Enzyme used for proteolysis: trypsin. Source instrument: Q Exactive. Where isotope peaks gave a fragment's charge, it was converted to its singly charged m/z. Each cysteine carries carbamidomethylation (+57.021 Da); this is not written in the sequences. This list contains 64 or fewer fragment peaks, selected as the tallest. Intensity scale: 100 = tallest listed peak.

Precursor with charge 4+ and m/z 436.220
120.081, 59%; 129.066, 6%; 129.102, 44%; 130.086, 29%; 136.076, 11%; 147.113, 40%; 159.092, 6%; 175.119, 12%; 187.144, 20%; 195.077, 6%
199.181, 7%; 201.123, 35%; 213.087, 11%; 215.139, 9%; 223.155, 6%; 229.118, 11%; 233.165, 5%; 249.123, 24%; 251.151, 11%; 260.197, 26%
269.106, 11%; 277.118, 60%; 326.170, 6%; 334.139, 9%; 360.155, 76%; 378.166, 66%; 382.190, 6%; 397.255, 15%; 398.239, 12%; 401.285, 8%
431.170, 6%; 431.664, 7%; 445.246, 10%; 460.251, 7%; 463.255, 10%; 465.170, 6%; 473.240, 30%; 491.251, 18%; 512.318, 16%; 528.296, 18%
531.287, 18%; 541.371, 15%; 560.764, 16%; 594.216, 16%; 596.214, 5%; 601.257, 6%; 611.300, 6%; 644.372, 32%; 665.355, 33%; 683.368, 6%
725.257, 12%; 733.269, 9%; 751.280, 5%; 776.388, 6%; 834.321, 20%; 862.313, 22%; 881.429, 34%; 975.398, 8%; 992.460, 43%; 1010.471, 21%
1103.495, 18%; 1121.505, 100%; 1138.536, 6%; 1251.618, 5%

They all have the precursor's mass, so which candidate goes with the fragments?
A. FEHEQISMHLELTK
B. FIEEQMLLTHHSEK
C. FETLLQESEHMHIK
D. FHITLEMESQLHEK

The answer is FETLLQESEHMHIK, option C.

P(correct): 0.99
Assigned peaks: 120.08 [F immonium], 129.10 [y(1)-H2O], 130.09 [y(1)-NH3], 147.11 [y(1)], 187.14 [internal TL-CO], 215.14 [internal TL], 223.16 [internal HI-CO], 249.12 [a(2)], 251.15 [internal HI], 260.20 [y(2)], 269.11 [internal HM], 277.12 [b(2)], 360.16 [b(3)-H2O], 378.17 [b(3)], 382.19 [internal MHI], 397.26 [y(3)], 463.26 [a(4)], 473.24 [b(4)-H2O], 491.25 [b(4)], 528.30 [y(4)], 560.76 [y(9)-H2O++], 665.36 [y(5)], 776.39 [y(6)-H2O], 881.43 [y(7)], 992.46 [y(8)-H2O], 1010.47 [y(8)], 1121.51 [y(9)-NH3], 1138.54 [y(9)], 1251.62 [y(10)]